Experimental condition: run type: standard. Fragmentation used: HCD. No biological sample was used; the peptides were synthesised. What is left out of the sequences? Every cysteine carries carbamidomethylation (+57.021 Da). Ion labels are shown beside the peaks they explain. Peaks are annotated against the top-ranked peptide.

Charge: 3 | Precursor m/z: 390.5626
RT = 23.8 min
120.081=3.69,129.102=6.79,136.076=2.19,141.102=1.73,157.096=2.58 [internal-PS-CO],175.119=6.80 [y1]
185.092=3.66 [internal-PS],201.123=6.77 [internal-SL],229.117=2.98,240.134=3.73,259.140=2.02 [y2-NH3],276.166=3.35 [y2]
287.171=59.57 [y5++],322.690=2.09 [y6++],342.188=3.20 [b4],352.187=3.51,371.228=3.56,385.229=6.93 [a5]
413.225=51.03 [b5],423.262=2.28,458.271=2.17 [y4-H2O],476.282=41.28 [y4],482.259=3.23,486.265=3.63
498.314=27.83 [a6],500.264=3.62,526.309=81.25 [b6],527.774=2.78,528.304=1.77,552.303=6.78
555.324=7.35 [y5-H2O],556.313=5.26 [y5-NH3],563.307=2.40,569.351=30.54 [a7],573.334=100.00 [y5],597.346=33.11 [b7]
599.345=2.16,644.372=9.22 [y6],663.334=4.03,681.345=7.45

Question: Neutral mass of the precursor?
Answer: 1168.666 Da, i.e. (m/z − 1.00728) × 3.

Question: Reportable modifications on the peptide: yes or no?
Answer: No, nothing to report.

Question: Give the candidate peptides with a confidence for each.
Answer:
* RGGAALAPSLTR (very high, 99%)

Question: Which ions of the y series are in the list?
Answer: y1, y2, y4, y5 and y6.